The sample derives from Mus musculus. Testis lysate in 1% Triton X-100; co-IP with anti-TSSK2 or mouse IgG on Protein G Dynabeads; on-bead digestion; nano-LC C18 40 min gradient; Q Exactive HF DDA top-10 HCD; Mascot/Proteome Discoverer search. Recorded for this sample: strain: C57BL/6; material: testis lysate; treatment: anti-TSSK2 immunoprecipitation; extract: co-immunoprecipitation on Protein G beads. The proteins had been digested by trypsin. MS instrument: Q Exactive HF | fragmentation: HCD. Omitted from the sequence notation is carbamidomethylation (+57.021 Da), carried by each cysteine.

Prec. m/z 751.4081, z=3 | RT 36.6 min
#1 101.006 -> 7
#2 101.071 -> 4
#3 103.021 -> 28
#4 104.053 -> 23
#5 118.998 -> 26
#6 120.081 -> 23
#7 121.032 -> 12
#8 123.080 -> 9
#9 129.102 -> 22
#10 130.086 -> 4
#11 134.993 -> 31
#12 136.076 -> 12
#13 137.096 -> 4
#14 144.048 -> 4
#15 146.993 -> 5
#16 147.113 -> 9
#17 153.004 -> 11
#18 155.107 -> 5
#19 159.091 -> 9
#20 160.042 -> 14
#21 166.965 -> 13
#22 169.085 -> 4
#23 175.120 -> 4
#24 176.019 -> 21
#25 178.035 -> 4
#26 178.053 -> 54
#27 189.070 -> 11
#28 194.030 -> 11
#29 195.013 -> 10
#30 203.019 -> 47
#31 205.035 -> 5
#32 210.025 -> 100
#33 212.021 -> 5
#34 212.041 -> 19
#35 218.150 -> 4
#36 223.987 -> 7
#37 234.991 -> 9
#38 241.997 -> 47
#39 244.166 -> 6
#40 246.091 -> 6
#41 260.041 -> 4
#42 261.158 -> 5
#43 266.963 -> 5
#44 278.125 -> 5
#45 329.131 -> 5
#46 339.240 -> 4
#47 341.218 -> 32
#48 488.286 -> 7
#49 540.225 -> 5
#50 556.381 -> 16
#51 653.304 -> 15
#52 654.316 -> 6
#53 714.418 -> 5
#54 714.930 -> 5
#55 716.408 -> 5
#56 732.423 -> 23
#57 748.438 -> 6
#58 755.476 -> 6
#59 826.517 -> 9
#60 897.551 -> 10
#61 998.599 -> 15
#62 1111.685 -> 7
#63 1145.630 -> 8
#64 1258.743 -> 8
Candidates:
1. MGGSSGALYGLFLTAAAQPLKAK: 99%
Formula: C102H166N26O29S; Calculated mass: 2251.2035 Da; Precursor error: -0.4 ppm; Explained intensity: 22%; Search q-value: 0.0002; From protein: Triokinase/FMN cyclase (Tkfc, Q8VC30); Protein positions: 443-465; Observed mass: 2251.202 Da; Residues the ladder does not order: M1-G2, S4-Y9, G10-L11, A17-Q18, P19-K21
Fragment matches: 101.071 = imm(Q) | 104.053 = imm(M) | 120.081 = imm(F) | 129.102 = y1-H2O | 130.086 = y1-NH3 | 136.076 = imm(Y) | 147.113 = y1 | 189.070 = b2 | 218.150 = y2 | 246.091 = b3 | 556.381 = y5 | 714.930 = y14++ | 755.476 = y7 | 826.517 = y8 | 897.551 = y9 | 998.599 = y10 | 1111.685 = y11 | 1258.743 = y12